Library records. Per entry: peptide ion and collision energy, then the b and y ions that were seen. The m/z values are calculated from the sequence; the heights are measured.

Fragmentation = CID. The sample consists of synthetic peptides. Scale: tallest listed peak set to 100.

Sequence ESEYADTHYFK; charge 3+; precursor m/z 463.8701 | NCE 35
147.113 1 y1
217.082 1 b2
229.126 1 y3++
294.181 1 y2
297.655 1 y4++
346.124 1 b3
348.179 7 y5++
405.693 56 y6++
441.211 100 y7++
457.245 1 y3
522.743 72 y8++
580.225 1 b5
587.264 11 y9++
594.303 1 y4
630.780 1 y10++
695.252 1 b6
695.351 1 y5
810.378 1 y6
881.415 1 y7
1044.479 1 y8

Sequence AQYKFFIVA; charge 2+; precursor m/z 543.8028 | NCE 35
189.123 7 y2
200.103 4 b2
246.134 1 b4++
302.207 1 y3
363.166 2 b3
393.203 1 b6++
444.255 1 y7++
449.276 1 y4
449.745 13 b7++
491.261 5 b4
499.279 100 b8++
508.284 2 y8++
596.344 1 y5
638.330 1 b5
724.439 2 y6
785.398 4 b6
887.503 13 y7
898.482 41 b7
997.551 1 b8

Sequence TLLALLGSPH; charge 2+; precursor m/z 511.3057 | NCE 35
156.077 34 y1
215.139 11 b2
253.130 100 y2
312.179 1 y6++
328.223 12 b3
340.162 45 y3
397.183 95 y4
399.260 19 b4
404.240 12 y8++
460.782 3 y9++
623.351 21 y6
625.428 71 b6
682.450 44 b7
694.388 17 y7
769.482 9 b8
807.472 29 y8
866.535 4 b9
920.556 1 y9

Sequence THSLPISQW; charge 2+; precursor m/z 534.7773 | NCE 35
205.097 35 y1
220.119 1 b4++
239.114 4 b2
268.645 1 b5++
325.187 1 b6++
326.146 2 b3
333.156 12 y2
368.703 3 b7++
420.188 31 y3
432.732 7 b8++
439.230 36 b4
484.253 1 y8++
536.283 1 b5
630.325 44 y5
649.367 63 b6
736.399 23 b7
743.409 1 y6
830.441 2 y7
864.457 100 b8
967.500 1 y8

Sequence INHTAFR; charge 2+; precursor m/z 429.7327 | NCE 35
175.119 2 y1
228.134 13 b2
316.169 100 y5++
322.187 4 y2
365.193 18 b3
373.191 48 y6++
393.224 14 y3
466.241 4 b4
494.272 40 y4
537.278 2 b5
631.331 53 y5
684.346 2 b6
745.374 3 y6

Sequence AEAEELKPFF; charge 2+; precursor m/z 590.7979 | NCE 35
166.086 2 y1
201.087 24 b2
272.124 11 b3
313.155 9 y2
326.197 1 y5++
386.198 1 b7++
401.167 18 b4
410.207 100 y3
434.724 1 b8++
455.239 1 y7++
490.758 23 y8++
530.209 23 b5
538.302 91 y4
555.279 4 y9++
643.293 92 b6
651.386 40 y5
771.388 71 b7
780.429 39 y6
868.441 2 b8
909.472 24 y7
980.509 53 y8
1015.509 34 b9
1109.551 1 y9

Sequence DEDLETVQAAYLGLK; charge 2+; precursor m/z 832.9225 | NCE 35
245.077 2 b2
260.197 1 y2
317.218 11 y3
360.104 18 b3
368.224 1 y7++
430.302 14 y4
432.253 1 y8++
473.188 9 b4
532.311 1 y10++
593.366 43 y5
596.832 1 y11++
602.230 22 b5
653.374 2 y12++
664.403 30 y6
703.278 17 b6
710.888 2 y13++
735.440 40 y7
775.409 4 y14++
802.346 29 b7
863.499 100 y8
930.405 10 b8
962.567 32 y9
1001.442 14 b9
1063.615 67 y10
1072.479 22 b10
1192.657 35 y11
1235.543 12 b11
1305.741 4 y12
1348.627 14 b12
1405.648 3 b13
1420.768 2 y13
1518.732 9 b14

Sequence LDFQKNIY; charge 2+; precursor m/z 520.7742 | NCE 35
182.081 47 y1
229.118 17 b2
269.155 1 y4++
295.165 11 y2
333.184 1 y5++
373.695 5 b6++
376.187 7 b3
406.719 57 y6++
409.208 3 y3
430.237 32 b7++
464.232 1 y7++
504.245 24 b4
537.303 22 y4
632.340 8 b5
665.362 14 y5
746.383 25 b6
812.430 42 y6
859.467 100 b7
927.457 6 y7